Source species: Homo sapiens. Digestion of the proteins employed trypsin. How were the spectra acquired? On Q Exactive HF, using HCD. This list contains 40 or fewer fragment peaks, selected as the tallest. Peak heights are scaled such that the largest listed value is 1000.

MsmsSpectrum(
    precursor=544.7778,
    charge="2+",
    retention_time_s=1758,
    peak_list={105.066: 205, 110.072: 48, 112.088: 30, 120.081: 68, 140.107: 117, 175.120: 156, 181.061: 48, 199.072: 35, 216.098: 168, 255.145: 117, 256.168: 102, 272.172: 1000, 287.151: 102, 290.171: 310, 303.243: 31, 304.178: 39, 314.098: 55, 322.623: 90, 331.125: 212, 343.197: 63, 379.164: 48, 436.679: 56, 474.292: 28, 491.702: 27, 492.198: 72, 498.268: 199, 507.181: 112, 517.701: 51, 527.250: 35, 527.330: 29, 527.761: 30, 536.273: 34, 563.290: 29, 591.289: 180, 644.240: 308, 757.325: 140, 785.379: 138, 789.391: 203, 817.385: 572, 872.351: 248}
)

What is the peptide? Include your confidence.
{"FRGTEPEPR": "99%"}

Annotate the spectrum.
272.172 (y2) | 817.385 (b7) | 789.391 (a7) | 498.268 (y4) | 591.289 (b5) | 175.120 (y1) | 785.379 (y7) | 255.145 (y2-NH3) | 287.151 (b2-NH3) | 120.081 (imm(F)) | 304.178 (b2) | 112.088 (imm(R-NH3)) | 563.290 (a5)

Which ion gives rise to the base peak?
Peak at m/z 272.172, assigned y2: the last 2 residues (PR), charge 1+.

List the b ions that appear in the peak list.
b2, b5 and b7.